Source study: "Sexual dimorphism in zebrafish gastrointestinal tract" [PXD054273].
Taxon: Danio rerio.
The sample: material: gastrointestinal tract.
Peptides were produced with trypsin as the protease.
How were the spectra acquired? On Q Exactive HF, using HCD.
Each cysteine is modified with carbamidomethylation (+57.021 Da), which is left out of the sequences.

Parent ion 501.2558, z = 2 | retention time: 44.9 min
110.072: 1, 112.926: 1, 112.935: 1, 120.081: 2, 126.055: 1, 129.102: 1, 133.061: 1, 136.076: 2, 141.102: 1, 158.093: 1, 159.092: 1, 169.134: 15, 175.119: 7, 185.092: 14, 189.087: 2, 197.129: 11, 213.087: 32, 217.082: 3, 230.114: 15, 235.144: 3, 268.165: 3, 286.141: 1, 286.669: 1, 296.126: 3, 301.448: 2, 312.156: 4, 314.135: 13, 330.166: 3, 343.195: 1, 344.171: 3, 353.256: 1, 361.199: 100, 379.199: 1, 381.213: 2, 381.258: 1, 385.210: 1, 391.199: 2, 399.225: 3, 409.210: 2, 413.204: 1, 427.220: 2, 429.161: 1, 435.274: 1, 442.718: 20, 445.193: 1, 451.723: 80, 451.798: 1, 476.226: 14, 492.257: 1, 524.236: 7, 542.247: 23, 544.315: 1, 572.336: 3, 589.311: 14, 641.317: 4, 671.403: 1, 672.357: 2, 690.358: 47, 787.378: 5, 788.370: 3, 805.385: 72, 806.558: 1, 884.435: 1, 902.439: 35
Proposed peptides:
#1 VPDTLDWR (confident, 99%)
Mods: none
Molecular formula: C45H68N12O14
Calculated mass: 1000.4978 Da
Intensity explained: 88%
Source protein: Cathepsin S, ortholog 2, tandem duplicate 2 isoform X1 (ctss2.2, A0A8M3ATF0)
Order taken from the database: none
What each peak is:
110.072: 1 (unknown), 112.926: 1 (unknown), 112.935: 1 (unknown), 120.081: 2 (unknown), 126.055: 1 (unknown), 129.102: 1 (unknown), 133.061: 1 (unknown), 136.076: 2 (unknown), 141.102: 1 (unknown), 158.093: 1 (y1-17), 159.092: 1 (W immonium), 169.134: 15 (a2), 175.119: 7 (y1), 185.092: 14 (internal-PD-28), 189.087: 2 (internal-DT-28), 197.129: 11 (b2), 213.087: 32 (internal-PD), 217.082: 3 (internal-DT), 230.114: 15 (unknown), 235.144: 3 (unknown), 268.165: 3 (unknown), 286.141: 1 (unknown), 286.669: 1 (unknown), 296.126: 3 (internal-PDT-18), 301.448: 2 (unknown), 312.156: 4 (b3), 314.135: 13 (internal-PDT), 330.166: 3 (internal-DTL), 343.195: 1 (unknown), 344.171: 3 (y2-17), 353.256: 1 (unknown), 361.199: 100 (y2), 379.199: 1 (unknown), 381.213: 2 (unknown), 381.258: 1 (unknown), 385.210: 1 (a4), 391.199: 2 (unknown), 399.225: 3 (unknown), 409.210: 2 (unknown), 413.204: 1 (b4), 427.220: 2 (internal-PDTL), 429.161: 1 (unknown), 435.274: 1 (unknown), 442.718: 20 (y7-18^2), 445.193: 1 (internal-DTLD), 451.723: 80 (y7^2), 451.798: 1 (unknown), 476.226: 14 (y3), 492.257: 1 (p-18^2), 524.236: 7 (unknown), 542.247: 23 (internal-PDTLD), 544.315: 1 (unknown), 572.336: 3 (unknown), 589.311: 14 (y4), 641.317: 4 (b6), 671.403: 1 (unknown), 672.357: 2 (unknown), 690.358: 47 (y5), 787.378: 5 (y6-18), 788.370: 3 (unknown), 805.385: 72 (y6), 806.558: 1 (unknown), 884.435: 1 (y7-18), 902.439: 35 (y7)